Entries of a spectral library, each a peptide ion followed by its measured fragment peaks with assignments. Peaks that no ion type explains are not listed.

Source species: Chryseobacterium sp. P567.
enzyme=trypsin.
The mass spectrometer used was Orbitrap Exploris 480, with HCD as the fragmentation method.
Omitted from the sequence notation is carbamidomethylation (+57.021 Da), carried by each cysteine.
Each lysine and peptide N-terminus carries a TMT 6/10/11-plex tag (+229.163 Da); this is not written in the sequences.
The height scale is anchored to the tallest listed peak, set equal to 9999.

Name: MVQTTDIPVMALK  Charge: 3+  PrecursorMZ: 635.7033
[169.1334,4253] (internal PV-CO)
[197.1283,2798] (internal PV)
[203.0841,286] (internal MA)
[217.0818,296] (internal TD)
[230.1700,1704] (whole tag)
[328.1688,818] (internal PVM)
[333.2155,249] (a(1))
[361.2104,1064] (b(1))
[376.2755,4660] (y(1))
[399.2055,543] (internal PVMA)
[444.2834,423] (y(6)++)
[460.2790,1694] (b(2))
[489.3594,3501] (y(2))
[560.3963,3891] (y(3))
[588.3372,2262] (b(3))
[671.3735,290] (b(4)-H2O)
[689.3852,739] (b(4))
[691.4369,4987] (y(4))
[790.4289,339] (b(5))
[790.5055,1212] (y(5))
[887.4476,358] (b(6)-H2O)
[887.5550,3047] (y(6))
[905.4583,9999] (b(6))
[990.5454,445] (a(7))
[1018.5419,2419] (b(7))
Confidence: 0.99

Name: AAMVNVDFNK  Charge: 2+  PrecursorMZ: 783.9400
[230.1701,9999] (whole tag)
[273.2123,830] (a(1))
[301.2074,1927] (b(1))
[372.2447,2490] (b(2))
[376.2758,3398] (y(1))
[475.2924,649] (a(3))
[490.3182,1070] (y(2))
[503.2850,2796] (b(3))
[602.3528,1800] (b(4))
[637.3868,2802] (y(3))
[716.3953,1940] (b(5))
[752.4149,1528] (y(4))
[775.4272,1165] (p-NH3++)
[815.4646,849] (b(6))
[851.4819,659] (y(5))
[930.4915,2149] (b(7))
[965.5239,1436] (y(6))
[1064.5924,963] (y(7))
[1195.6296,787] (y(8))
[1266.6720,980] (y(9))
Confidence: 0.99